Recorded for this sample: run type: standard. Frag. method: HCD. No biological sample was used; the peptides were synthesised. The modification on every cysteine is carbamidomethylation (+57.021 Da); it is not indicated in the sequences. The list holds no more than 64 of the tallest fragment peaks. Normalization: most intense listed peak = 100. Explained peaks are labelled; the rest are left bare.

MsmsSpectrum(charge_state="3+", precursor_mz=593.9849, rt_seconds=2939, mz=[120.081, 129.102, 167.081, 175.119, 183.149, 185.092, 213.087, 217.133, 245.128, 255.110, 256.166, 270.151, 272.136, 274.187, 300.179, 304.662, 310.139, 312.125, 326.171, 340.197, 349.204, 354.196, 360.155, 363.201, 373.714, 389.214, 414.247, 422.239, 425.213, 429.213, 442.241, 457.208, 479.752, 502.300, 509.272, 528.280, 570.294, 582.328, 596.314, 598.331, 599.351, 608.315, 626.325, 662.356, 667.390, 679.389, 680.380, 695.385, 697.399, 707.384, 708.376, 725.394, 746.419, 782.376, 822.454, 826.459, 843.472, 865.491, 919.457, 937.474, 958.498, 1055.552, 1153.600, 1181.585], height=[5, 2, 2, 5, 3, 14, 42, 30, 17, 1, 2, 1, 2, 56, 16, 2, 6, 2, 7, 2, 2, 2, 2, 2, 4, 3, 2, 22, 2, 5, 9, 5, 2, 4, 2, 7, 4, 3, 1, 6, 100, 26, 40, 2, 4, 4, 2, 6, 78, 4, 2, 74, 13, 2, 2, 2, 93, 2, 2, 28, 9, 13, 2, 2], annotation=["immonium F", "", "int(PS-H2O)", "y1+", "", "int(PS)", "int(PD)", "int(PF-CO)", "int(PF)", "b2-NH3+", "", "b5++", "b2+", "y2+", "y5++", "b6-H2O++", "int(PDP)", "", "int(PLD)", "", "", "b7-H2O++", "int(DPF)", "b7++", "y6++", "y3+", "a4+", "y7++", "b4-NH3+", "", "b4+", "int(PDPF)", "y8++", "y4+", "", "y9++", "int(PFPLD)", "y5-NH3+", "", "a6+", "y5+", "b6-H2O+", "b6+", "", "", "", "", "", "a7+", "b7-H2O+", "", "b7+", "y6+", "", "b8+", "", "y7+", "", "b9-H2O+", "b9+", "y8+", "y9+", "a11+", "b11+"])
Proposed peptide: DRGLPSVPDPFPLDVR
How sure: secure
Modified residues: none; Formula: C80H126N22O24; Calculated monoisotopic mass: 1778.9315 Da; Mass error: +0.8 ppm; Explained intensity: 94%; Measured neutral mass: 1778.933 Da; Order not shown by the fragments: D1-R2, G3-L4